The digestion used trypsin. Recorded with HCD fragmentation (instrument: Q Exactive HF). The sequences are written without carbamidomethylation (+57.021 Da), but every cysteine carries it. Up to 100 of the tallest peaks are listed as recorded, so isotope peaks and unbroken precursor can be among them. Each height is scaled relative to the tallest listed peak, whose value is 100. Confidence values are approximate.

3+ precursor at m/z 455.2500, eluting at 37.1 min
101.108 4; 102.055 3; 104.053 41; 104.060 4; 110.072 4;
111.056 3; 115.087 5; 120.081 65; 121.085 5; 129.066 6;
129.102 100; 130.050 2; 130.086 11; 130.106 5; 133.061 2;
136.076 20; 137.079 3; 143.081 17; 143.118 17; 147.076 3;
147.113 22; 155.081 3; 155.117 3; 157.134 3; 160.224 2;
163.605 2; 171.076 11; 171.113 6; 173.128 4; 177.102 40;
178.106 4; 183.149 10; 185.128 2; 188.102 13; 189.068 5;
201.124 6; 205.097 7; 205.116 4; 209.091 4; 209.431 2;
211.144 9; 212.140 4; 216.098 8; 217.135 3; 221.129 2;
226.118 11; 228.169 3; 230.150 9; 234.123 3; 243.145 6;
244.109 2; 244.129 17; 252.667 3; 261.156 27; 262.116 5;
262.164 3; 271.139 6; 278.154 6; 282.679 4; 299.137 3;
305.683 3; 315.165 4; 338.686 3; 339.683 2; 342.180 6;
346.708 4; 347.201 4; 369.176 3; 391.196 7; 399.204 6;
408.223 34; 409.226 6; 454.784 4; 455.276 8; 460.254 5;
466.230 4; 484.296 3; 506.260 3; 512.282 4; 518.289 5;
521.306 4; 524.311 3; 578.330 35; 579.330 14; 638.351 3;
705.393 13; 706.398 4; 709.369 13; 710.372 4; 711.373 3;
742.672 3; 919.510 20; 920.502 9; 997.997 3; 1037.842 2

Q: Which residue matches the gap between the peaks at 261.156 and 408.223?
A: That is a gap of 147.067, so it matches phenylalanine (F) (residue mass 147.068).

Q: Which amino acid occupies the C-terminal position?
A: Lysine (K)

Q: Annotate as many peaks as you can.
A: y1 +K 147.113 | y2 +N 261.156 | y3 +F 408.223 | y4 +I 521.306 | y5 +G 578.330 | y6 +M 709.369 | y8 +PL 919.510 | y8^2 460.254 | b2 +NT 216.098 | y1-H2O 129.102 | y1-NH3 130.086 | y2-H2O 243.145 | y2-NH3 244.129 | y3-NH3 391.196 | b3-H2O 299.137 | b6-NH3 638.351 | a2 188.102 | internal GI-CO 143.118 | internal GI 171.113 | internal PL-CO 183.149 | internal MG 189.068 | internal PL 211.144 | internal TK-H2O 212.140 | internal TK 230.150 | internal FN-CO 234.123 | internal FN 262.116 | internal PLMG 399.204 | imm. K 101.108 | imm. M 104.053 | imm. F 120.081 | imm. F isotope 121.085 | y1-H2O isotope 130.106 | y3 isotope 409.226 | y5 isotope 579.330 | y6 isotope 710.372 | y6 2nd isotope 711.373

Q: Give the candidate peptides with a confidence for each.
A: NTTKPLMGIFNK - secure